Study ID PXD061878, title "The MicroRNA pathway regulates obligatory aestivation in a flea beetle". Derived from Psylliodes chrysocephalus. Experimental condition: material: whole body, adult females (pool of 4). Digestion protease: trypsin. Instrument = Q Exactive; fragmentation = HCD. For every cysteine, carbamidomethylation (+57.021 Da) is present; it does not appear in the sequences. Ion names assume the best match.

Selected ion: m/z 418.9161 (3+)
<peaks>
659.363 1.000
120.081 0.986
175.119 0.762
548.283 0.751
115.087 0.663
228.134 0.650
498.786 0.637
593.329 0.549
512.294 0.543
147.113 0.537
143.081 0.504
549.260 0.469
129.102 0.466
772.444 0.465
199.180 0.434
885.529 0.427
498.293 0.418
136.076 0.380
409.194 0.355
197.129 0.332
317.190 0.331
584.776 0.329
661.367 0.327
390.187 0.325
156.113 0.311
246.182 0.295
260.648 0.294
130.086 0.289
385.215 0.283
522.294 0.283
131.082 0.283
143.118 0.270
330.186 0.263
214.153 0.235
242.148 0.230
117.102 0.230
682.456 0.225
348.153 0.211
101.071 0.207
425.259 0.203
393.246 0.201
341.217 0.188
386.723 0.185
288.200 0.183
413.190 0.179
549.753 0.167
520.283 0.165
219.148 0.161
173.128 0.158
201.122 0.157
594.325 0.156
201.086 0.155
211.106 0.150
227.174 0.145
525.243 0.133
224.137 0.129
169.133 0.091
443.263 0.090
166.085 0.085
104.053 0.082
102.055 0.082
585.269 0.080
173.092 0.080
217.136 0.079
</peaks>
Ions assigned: 175.119 y1, 288.200 y2, 425.259 y3, 512.294 y4, 659.363 y5, 330.186 y5^2, 772.444 y6, 386.723 y6^2, 885.529 y7, 443.263 y7^2, 143.081 b2, 242.148 b3, 498.293 y8-H2O^2, 498.786 y8-NH3^2, 224.137 b3-H2O, 115.087 a2, 214.153 a3, 341.217 internal VQL, 101.071 immonium Q, 120.081 immonium F
Candidate: AAVQLIFSHLR, near certain
Mods: none
Elemental formula: C58H95N17O14
Matched intensity: 42%
Cleavages seen: 9 of 10
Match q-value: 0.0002
Protein: Dynein heavy chain, cytoplasmic (PSYICH_LOCUS14417, A0A9P0D5D5)
Organism: Psylliodes chrysocephalus
Order taken from the database: none